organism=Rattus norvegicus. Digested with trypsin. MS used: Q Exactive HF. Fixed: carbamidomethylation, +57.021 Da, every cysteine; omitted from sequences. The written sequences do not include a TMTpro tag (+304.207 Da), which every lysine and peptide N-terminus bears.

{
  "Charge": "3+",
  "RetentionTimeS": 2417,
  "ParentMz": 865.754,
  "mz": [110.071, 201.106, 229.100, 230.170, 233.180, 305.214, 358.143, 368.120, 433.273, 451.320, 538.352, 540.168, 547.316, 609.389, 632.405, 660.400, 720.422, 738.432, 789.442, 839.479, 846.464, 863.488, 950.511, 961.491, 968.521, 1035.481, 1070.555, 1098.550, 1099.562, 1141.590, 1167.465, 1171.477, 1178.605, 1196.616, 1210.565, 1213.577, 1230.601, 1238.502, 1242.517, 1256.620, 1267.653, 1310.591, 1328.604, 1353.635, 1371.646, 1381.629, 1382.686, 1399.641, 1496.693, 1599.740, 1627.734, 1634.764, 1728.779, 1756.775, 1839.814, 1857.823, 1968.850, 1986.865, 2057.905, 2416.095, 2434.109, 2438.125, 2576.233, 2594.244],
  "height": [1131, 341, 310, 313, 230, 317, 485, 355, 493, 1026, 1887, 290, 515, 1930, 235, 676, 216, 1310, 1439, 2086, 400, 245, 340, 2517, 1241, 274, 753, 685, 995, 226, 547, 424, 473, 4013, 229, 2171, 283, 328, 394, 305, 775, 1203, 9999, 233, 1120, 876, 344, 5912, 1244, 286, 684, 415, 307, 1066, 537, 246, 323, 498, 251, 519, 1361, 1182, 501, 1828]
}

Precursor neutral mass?
Subtract 1.00728 from the m/z and multiply the result by 3: 2594.240 Da.

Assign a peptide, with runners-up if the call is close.
QNLEGDHN[+0.9840]DAPMETEASK - 99%

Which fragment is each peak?
1328.604 [b9], 1399.641 [b10], 1196.616 [y8], 961.491 [b6], 1213.577 [b8], 839.479 [y5], 609.389 [y3], 538.352 [y2], 789.442 [b4], 738.432 [y4], 1496.693 [b11], 968.521 [y6], 1310.591 [b9-H2O], 110.071 [imm(H)], 1371.646 [a10], 1756.775 [b13], 451.320 [y1], 1099.562 [y7], 1381.629 [b10-H2O], 1267.653 [y9], 1070.555 [a7], 1098.550 [b7], 1627.734 [b12], 660.400 [b3], 1839.814 [b14-H2O], 547.316 [b2], 1986.865 [b15], 433.273 [b1], 358.143 [PME internal], 1178.605 [y8-H2O], 1634.764 [y12], 846.464 [b5], 368.120 [DHN[+0.9840] internal], 1382.686 [y10], 201.106 [PM-CO internal], 950.511 [y6-H2O], 1968.850 [b15-H2O], 305.214 [intact tag], 229.100 [PM internal], 1728.779 [a13], 1599.740 [a12], 2057.905 [b16], 1857.823 [b14], 632.405 [a3], 720.422 [y4-H2O]

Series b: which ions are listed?
b1, b2, b3, b4, b5, b6, b7, b8, b9, b10, b11, b12, b13, b14, b15 and b16.

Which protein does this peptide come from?
Heat shock 70 kDa protein 4L (Hspa4l, F7F2F3), residues 680 to 697.

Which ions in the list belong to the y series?
y1, y2, y3, y4, y5, y6, y7, y8, y9, y10 and y12.

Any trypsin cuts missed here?
Missed sites: 0.